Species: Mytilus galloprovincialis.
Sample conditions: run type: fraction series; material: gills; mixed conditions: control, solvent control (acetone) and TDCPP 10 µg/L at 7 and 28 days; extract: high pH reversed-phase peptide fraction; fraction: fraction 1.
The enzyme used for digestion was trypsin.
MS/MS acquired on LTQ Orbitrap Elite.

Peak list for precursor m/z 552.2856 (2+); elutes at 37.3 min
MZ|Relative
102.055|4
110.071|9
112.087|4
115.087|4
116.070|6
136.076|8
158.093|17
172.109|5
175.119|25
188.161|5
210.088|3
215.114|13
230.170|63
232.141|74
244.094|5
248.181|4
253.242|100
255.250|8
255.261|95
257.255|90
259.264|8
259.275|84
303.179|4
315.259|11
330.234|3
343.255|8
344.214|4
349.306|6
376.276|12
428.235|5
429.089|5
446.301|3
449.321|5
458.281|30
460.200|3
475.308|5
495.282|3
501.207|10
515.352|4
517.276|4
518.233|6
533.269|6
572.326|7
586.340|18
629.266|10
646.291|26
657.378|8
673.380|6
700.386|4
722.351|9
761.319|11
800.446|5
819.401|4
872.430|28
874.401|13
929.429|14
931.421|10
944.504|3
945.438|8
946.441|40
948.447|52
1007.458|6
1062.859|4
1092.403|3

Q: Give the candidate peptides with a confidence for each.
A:
  (+229.16)-LDQNGDGR | 99%

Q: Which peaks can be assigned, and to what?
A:
175.119  y1+
232.141  y2+
518.233  y5+
646.291  y6+
761.319  y7+
343.255  b1+
458.281  b2+
586.340  b3+
700.386  b4+
872.430  b6+
158.093  y1-NH3+
215.114  y2-NH3+
501.207  y5-NH3+
629.266  y6-NH3+
315.259  a1+
112.087  imm(R-NH3)
230.170  whole tag

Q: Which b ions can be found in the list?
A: b1, b2, b3, b4 and b6.

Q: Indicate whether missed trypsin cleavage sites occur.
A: There are none.

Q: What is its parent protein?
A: EF-hand domain-containing protein (MGAL_10B022822, A0A8B6HUJ9), residues 352 to 359 (shared; other genes: 1).

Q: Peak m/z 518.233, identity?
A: The ion at m/z 518.233 is y5+, corresponding to the last 5 residues (NGDGR), charge 1+.